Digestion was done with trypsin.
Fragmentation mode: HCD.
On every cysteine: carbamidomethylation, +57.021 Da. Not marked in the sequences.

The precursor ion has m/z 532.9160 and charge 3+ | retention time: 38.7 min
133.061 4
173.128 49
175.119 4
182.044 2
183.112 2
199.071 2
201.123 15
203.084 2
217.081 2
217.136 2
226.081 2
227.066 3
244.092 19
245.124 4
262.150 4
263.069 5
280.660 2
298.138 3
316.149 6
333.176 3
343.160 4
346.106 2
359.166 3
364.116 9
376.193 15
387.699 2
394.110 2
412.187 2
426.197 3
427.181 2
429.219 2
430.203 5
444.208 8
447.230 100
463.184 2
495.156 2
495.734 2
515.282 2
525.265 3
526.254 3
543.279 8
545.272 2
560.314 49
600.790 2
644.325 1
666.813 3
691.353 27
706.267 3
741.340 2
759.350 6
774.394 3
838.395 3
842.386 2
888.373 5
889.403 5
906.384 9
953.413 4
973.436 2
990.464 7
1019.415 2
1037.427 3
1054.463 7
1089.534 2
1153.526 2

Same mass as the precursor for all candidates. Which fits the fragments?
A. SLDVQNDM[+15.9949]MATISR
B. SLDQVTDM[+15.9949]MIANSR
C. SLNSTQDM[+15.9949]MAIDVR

B; SLDQVTDM[+15.9949]MIANSR.

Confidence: 99%
Annotated peaks: 173.128: a2; 175.119: y1; 183.112: b2-H2O; 199.071: int TD-H2O; 201.123: b2; 217.081: int TD; 244.092: int DQ; 245.124: y2-NH3; 262.150: y2; 263.069: int DM[+15.9949]; 280.660: y5^2; 298.138: b3-H2O; 316.149: b3; 343.160: int DQV; 346.106: int TDM[+15.9949]-H2O; 359.166: y3-NH3; 364.116: int TDM[+15.9949]; 376.193: y3; 394.110: int DM[+15.9949]M; 426.197: b4-H2O; 427.181: b4-NH3; 429.219: y4-H2O; 430.203: y4-NH3; 444.208: b4; 447.230: y4; 463.184: int VTDM[+15.9949]; 495.156: int TDM[+15.9949]M; 515.282: a5; 525.265: b5-H2O; 526.254: b5-NH3; 543.279: b5; 560.314: y5; 644.325: b6; 691.353: y6; 741.340: b7-H2O; 759.350: b7; 774.394: y7-CH4SO; 838.395: y7; 842.386: b8-CH4SO; 888.373: b8-H2O; 906.384: b8; 953.413: y8; 990.464: y9-CH4SO; 1019.415: b9-H2O; 1037.427: b9; 1054.463: y9; 1089.534: y10-CH4SO; 1153.526: y10